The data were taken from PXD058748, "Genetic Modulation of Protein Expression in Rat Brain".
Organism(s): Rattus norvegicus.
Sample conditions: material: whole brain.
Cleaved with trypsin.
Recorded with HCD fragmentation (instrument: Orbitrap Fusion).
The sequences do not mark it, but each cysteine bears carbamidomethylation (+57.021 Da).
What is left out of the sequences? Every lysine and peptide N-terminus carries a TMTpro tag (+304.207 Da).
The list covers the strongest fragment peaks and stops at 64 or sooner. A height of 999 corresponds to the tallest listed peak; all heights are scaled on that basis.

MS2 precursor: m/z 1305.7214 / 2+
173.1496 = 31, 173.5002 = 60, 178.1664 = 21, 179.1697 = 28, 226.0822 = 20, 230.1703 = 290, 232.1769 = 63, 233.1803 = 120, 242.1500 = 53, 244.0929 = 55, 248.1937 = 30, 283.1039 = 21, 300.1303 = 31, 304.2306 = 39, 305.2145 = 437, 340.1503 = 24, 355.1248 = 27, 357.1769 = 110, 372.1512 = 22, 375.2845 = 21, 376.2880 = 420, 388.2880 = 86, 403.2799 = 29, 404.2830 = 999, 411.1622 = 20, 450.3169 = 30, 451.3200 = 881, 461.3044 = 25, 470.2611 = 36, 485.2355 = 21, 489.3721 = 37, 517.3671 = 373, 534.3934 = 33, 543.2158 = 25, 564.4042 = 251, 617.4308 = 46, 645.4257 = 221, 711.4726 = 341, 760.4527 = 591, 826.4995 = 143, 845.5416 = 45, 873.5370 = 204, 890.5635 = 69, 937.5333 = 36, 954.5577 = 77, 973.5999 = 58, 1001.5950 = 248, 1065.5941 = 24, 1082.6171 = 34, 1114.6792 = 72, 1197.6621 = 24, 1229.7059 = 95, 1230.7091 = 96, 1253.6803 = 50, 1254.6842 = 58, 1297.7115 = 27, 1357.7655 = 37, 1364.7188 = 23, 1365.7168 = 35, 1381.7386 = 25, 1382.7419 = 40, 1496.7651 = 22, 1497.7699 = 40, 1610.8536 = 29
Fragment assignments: y1 = 451.32, y2 = 564.40, y3 = 711.47, y4 = 826.50, y5 = 954.56, y6 = 1082.62, y8 = 1253.68, y9 = 1381.74, y10 = 1496.77, b1 = 404.28, b2 = 517.37, b3 = 645.43, b4 = 760.45, b5 = 873.54, b6 = 1001.60, b7 = 1114.68, b8 = 1229.71, b9 = 1357.77, y5-NH3 = 937.53, y6-NH3 = 1065.59, y9-NH3 = 1364.72, a1 = 376.29, a2 = 489.37, a3 = 617.43, a5 = 845.54, a6 = 973.60, internal LQ = 242.15, internal QD = 244.09, internal QGN = 300.13, internal LQD = 357.18, internal QQD = 372.15, internal LQDL = 470.26, internal QDLQ = 485.24, intact tag = 305.21, b8 isotope = 1230.71, y8 isotope = 1254.68, y9-NH3 isotope = 1365.72, y9 isotope = 1382.74
Candidates, best first:
* VLQDLQLDQGNQQDFIK: confident
Mods: only the fixed ones | Calculated monoisotopic mass: 2609.4310 Da | Mass error: -1.1 ppm | Matched intensity: 84% | Cleavages seen: 15 of 16 | Measured neutral mass: 2609.428 Da | Order not fixed by the main ion series: G10-N11